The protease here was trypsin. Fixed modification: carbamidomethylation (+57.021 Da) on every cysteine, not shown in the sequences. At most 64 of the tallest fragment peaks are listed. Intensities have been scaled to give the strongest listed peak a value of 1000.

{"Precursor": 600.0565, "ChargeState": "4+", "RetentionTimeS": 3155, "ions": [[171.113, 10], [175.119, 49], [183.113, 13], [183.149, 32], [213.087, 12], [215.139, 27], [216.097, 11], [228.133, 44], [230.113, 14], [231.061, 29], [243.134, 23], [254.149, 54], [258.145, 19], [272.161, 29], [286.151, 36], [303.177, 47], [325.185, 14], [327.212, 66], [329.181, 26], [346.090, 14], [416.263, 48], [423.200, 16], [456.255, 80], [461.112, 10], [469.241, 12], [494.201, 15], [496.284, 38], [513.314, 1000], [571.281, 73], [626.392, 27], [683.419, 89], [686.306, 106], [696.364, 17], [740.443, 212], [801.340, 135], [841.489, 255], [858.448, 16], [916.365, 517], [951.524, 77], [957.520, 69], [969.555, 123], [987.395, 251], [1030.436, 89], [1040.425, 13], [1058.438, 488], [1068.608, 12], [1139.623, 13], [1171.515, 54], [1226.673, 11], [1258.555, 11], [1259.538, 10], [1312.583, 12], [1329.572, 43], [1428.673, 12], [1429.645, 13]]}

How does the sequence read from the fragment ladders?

At charge 4+, a precursor m/z of 600.0565 gives a neutral mass of 2396.197 Da.

y ladder (C-terminus first), start = water + proton (19.018):
y1 175.119: +156.101 = R
y2 303.177: +128.058 = Q
y3 416.263: +113.086 = L/I
y4 513.314: +97.051 = P
y5 626.392: +113.078 = L/I
y6 683.419: +57.027 = G
y7 740.443: +57.024 = G
y8 841.489: +101.046 = T
y9 969.555: +128.066 = Q
y10 1068.608: +99.053 = V
y12 1226.673: +158.065 = a gap that could be A + S, or G + T
Beyond the last y ion, up to the whole peptide (MH+): 1170.53 = a stretch that the mass alone does not identify

Starting from a proton (1.007), the b series reads from the N-terminus:
b ion 327.212: +326.205 = a stretch that the mass alone does not identify
b ion 456.255: +129.043 = E
b ion 571.281: +115.026 = D
b ion 686.306: +115.025 = D
b ion 801.340: +115.034 = D
b ion 916.365: +115.025 = D
b ion 987.395: +71.030 = A
b ion 1058.438: +71.043 = A
b ion 1171.515: +113.077 = L/I
b ion 1258.555: +87.040 = S
b ion 1329.572: +71.017 = A

These steps get as far as [326.205]EDDDDAALSAVQTGGLPLQR, leaving the gaps open. Leu and Ile weigh the same, so both are written L.

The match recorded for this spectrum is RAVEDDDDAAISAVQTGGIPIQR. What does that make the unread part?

326.205 Da is RAV, whose residues add up to 326.207.
The whole peptide comes to 2396.193 Da, against 2396.197 measured.

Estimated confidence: 99%
Fragment matches:
| m/z | ion |
|---|---|
| 513.31 | y4 |
| 916.37 | b8 |
| 1058.44 | b10 |
| 841.49 | y8 |
| 987.40 | b9 |
| 740.44 | y7 |
| 801.34 | b7 |
| 969.56 | y9 |
| 686.31 | b6 |
| 683.42 | y6 |
| 1030.44 | a10 |
| 456.26 | b4 |
| 951.52 | y9-H2O |
| 571.28 | b5 |
| 327.21 | b3 |
| 1171.52 | b11 |
| 254.15 | int. AIS-H2O |
| 175.12 | y1 |
| 416.26 | y3 |
| 303.18 | y2 |
| 228.13 | int. VQ |
| 1329.57 | b13 |
| 496.28 | y4-NH3 |
| 286.15 | b5++ |
| 231.06 | int. DD |
| 272.16 | int. AIS |
| 626.39 | y5 |
| 329.18 | int. VQT |
| 258.15 | int. SAV |
| 494.20 | b9++ |
| 230.11 | int. QT |
| 346.09 | int. DDD |
| 325.19 | int. GGIP |
| 1040.43 | b10-H2O |
| 1068.61 | y10 |
| 1428.67 | b14 |
| 1312.58 | b13-NH3 |
| 1226.67 | y12 |
| 216.10 | int. TGG |
| 1258.56 | b12 |
| 171.11 | int. AV |
| 461.11 | int. DDDD |